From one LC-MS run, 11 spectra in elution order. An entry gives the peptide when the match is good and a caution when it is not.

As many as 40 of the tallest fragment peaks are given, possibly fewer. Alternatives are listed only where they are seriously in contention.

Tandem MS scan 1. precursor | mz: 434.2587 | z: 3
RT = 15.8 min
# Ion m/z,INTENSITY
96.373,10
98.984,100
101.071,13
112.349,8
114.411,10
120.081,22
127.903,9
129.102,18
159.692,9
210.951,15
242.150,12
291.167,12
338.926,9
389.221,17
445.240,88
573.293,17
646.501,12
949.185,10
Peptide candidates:
* QLFLIIGAPGSGK	probable
Fragment annotation: 101.071 (a1); 120.081 (imm F); 129.102 (y1-18); 242.150 (b2); 291.167 (y3); 389.221 (b3); 445.240 (y5); 573.293 (y7)

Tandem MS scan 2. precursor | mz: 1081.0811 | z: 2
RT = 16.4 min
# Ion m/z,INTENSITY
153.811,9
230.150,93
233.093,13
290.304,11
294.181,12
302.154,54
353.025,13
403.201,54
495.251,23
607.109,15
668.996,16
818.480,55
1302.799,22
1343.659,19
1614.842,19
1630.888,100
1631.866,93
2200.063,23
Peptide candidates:
* GLMTKPDGSIIETPIISNFK	probable
Fragment annotation: 230.150 (int TK); 233.093 (int MT); 294.181 (y2); 302.154 (b3); 403.201 (b4); 495.251 (y4); 818.480 (y7); 1343.659 (b13); 1630.888 (y15); 1631.866 (y15 iso1)

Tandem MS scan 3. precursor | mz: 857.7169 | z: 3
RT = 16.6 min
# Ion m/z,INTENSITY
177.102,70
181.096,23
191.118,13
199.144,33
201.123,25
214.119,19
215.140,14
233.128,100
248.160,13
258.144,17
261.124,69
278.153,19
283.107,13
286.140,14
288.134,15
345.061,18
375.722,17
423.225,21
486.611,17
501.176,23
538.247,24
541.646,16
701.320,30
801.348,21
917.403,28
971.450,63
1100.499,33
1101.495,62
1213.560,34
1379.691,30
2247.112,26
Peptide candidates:
* SM(+15.99)HELGYTPYYLEGNVYDFEK	probable
Fragment annotation: 258.144 (y2-18); 261.124 (y4-17^2); 423.225 (y3); 501.176 (b4); 538.247 (y4); 701.320 (y5); 917.403 (b8-18); 971.450 (y8); 1100.499 (y9); 1213.560 (y10)

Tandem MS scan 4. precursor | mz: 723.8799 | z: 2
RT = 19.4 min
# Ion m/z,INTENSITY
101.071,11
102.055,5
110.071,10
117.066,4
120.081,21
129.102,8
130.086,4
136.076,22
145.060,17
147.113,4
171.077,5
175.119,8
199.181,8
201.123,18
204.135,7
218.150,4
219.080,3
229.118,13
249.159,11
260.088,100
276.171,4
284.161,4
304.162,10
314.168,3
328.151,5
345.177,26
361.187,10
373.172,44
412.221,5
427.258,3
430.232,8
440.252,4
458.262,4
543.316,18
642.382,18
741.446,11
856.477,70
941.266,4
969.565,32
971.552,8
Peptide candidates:
* GFC(+57.02)LIKHQSQTK	probable
Fragment annotation: 101.071 (imm Q); 110.071 (imm H); 120.081 (imm F); 129.102 (y1-18); 130.086 (y1-17); 147.113 (y1); 856.477 (b7); 969.565 (y8)

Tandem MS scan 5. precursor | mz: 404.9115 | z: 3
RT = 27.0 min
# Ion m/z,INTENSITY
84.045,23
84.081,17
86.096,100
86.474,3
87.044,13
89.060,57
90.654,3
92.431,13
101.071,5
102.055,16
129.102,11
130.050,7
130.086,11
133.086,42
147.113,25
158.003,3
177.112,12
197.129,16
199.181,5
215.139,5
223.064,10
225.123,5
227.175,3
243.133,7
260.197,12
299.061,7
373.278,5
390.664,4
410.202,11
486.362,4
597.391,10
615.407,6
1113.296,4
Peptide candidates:
* EIQGGLELLLK	secure
Fragment annotation: 84.045 (imm E-18); 84.081 (imm K-17); 86.096 (imm L/I); 101.071 (imm Q); 102.055 (a1); 129.102 (y1-18); 130.086 (y1-17); 147.113 (y1); 199.181 (int LL-28); 215.139 (a2); 225.123 (b2-18); 227.175 (int LL); 243.133 (b2); 260.197 (y2); 373.278 (y3); 410.202 (b4-18); 486.362 (y4); 597.391 (y5-18); 615.407 (y5)

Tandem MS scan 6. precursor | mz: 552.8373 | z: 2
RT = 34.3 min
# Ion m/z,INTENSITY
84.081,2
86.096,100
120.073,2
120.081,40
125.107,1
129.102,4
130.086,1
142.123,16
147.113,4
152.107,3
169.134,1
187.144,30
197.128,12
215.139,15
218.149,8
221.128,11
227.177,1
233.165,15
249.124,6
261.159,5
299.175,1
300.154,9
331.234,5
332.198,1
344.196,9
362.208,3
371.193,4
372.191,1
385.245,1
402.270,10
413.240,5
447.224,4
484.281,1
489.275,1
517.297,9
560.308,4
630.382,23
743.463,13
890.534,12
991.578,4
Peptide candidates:
* ITFIIDALAK	secure
Fragment annotation: 84.081 (imm K-17); 86.096 (imm L/I); 120.081 (imm F); 129.102 (y1-18); 130.086 (y1-17); 147.113 (y1); 187.144 (a2); 197.128 (b2-18); 215.139 (b2); 218.149 (y2); 221.128 (int TF-28); 227.177 (int II); 233.165 (int FI-28); 249.124 (int TF); 261.159 (int FI); 300.154 (int IDA); 331.234 (y3); 344.196 (b3-18); 362.208 (b3); 371.193 (int DALA); 372.191 (int DALA iso1); 385.245 (y4-17); 402.270 (y4); 413.240 (int IIDA); 489.275 (int FIID); 517.297 (y5); 630.382 (y6); 743.463 (y7); 890.534 (y8); 991.578 (y9)

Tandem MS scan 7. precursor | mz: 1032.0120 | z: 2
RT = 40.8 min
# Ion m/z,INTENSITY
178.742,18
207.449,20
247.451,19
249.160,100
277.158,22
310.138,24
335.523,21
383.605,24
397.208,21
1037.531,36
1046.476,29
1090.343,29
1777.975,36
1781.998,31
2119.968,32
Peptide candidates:
* YLEGSAYEIIYNHLSYK	uncertain
Fragment annotation: 249.160 (a2); 277.158 (b2); 397.208 (y3); 1037.531 (y8)

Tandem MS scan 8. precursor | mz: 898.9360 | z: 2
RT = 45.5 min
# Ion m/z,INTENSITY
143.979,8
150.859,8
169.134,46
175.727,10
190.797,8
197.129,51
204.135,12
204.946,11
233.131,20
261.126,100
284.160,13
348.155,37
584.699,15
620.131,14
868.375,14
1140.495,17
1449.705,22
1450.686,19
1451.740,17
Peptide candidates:
* M(+15.99)LSPVIDELASEYEGK	probable
Fragment annotation: 197.129 (b2-64); 204.135 (y2); 233.131 (a2); 261.126 (b2); 284.160 (b3-64); 348.155 (b3); 1140.495 (y10); 1449.705 (y13); 1450.686 (y13 iso1)

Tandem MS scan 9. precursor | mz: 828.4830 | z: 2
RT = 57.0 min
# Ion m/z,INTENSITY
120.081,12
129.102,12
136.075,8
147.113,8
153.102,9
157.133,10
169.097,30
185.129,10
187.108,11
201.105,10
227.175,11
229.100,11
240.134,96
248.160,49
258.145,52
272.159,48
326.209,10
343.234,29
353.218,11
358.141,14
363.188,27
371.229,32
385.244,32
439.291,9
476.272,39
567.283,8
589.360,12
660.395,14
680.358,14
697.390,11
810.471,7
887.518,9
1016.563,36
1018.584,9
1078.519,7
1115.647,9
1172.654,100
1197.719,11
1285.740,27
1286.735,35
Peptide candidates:
* VSALLGVENLAIIDTK	secure
Fragment annotation: 129.102 (y1-18); 147.113 (y1); 157.133 (int AL-28); 169.097 (b2-18); 185.129 (int AL); 187.108 (b2); 227.175 (int LL); 240.134 (b3-18); 248.160 (y2); 258.145 (b3); 272.159 (int SAL); 343.234 (a4); 353.218 (b4-18); 363.188 (y3); 371.229 (b4); 385.244 (int SALL); 476.272 (y4); 589.360 (y5); 660.395 (y6); 887.518 (y8); 1016.563 (y9); 1172.654 (y11); 1285.740 (y12); 1286.735 (y12 iso1)

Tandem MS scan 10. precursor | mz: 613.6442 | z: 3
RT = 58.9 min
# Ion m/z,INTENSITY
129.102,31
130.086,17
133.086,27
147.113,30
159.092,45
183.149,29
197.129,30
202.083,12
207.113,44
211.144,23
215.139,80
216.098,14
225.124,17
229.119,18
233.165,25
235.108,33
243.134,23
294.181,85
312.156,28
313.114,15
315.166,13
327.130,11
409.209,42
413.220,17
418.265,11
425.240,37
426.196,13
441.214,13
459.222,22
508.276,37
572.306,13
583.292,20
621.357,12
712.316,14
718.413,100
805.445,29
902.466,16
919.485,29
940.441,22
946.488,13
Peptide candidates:
* ELSFLDSQNSPIVDFK	favoured
* EISFLDSQNSPIVDFK	outside chance
Mass alone cannot separate the I and L versions.
Fragment annotation for the leading candidate: 129.102 (y1-18); 130.086 (y1-17); 147.113 (y1); 183.149 (int PI-28); 202.083 (int NS); 207.113 (int SF-28); 211.144 (int PI); 215.139 (a2); 216.098 (int SQ); 225.124 (b2-18); 229.119 (int LD); 235.108 (int SF); 243.134 (b2); 294.181 (y2); 312.156 (b3-18); 409.209 (y3); 425.240 (int PIVD); 459.222 (b4-18); 508.276 (y4); 572.306 (b5-18); 621.357 (y5); 718.413 (y6); 805.445 (y7); 902.466 (y8-17); 919.485 (y8)

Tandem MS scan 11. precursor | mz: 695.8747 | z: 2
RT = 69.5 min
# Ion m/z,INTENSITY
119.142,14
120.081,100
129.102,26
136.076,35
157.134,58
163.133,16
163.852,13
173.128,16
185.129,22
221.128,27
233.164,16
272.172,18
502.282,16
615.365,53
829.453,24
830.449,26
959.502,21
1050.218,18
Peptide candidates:
* ALTFEDVLMVPR	probable
Fragment annotation: 120.081 (imm F); 157.134 (a2); 185.129 (b2); 272.172 (y2); 502.282 (y4); 615.365 (y5); 829.453 (y7)

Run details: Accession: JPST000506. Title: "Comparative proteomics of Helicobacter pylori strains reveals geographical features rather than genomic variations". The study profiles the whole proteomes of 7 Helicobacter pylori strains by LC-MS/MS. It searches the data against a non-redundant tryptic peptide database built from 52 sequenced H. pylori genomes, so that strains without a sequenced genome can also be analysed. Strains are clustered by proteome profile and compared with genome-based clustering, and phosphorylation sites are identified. Sample conditions: organism: Helicobacter pylori. The digest was prepared with trypsin.